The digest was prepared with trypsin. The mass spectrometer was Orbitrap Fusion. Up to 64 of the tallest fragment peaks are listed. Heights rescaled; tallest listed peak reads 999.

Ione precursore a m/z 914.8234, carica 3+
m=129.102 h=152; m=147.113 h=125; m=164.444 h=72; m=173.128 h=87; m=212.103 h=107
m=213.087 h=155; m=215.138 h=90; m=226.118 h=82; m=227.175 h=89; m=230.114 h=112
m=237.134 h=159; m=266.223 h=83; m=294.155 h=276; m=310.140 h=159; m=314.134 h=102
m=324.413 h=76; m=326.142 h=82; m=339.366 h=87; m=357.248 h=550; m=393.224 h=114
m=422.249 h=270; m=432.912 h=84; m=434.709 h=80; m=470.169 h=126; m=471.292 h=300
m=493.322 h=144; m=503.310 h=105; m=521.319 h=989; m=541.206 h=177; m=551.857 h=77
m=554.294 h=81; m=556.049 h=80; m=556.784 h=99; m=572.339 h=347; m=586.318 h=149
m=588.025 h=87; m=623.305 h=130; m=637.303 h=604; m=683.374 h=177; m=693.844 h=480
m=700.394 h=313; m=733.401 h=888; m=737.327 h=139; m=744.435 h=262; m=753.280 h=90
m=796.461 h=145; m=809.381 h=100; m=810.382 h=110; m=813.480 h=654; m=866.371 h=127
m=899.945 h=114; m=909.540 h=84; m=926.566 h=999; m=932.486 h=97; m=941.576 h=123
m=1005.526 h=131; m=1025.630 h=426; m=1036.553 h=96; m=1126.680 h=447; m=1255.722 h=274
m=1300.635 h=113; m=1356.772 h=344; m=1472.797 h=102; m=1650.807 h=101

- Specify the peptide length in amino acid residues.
  Residue count: 25.

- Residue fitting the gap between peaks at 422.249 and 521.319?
  The separation is 99.070, consistent with valine (V) at residue mass 99.068.

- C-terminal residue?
  K (lysine).

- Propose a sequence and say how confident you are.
  KGVHVPDPPDC(cam)ALTETVLIQTNPLK
Probability correct: 99%

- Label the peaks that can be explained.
  147.11 y1; 357.25 y3; 471.29 y4; 572.34 y5; 700.39 y6; 813.48 y7; 926.57 y8; 1025.63 y9; 1126.68 y10; 1255.72 y11; 1356.77 y12; 1005.53 y18^2; 422.25 b4; 521.32 b5; 733.40 b7; 637.30 b12^2; 693.84 b13^2; 129.10 y1-18; 683.37 y6-17; 796.46 y7-17; 909.54 y8-17; 503.31 b5-18; 899.95 b17-18^2; 493.32 a5; 212.10 internal NP; 213.09 internal PD; 215.14 internal LT; 227.18 internal LI; 230.11 internal QT; 237.13 internal VH; 294.16 internal GVH; 310.14 internal PDP; 393.22 internal GVHV; 470.17 internal PPDC(cam); 541.21 internal PPDC(cam)A

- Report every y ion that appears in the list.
  y1, y3, y4, y5, y6, y7, y8, y9, y10, y11, y12 and y18.

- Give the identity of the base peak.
  Ion: y8. m/z: 926.566. Corresponds to the last 8 residues (LIQTNPLK), charge 1+.

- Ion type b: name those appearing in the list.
  b4, b5, b7, b12 and b13.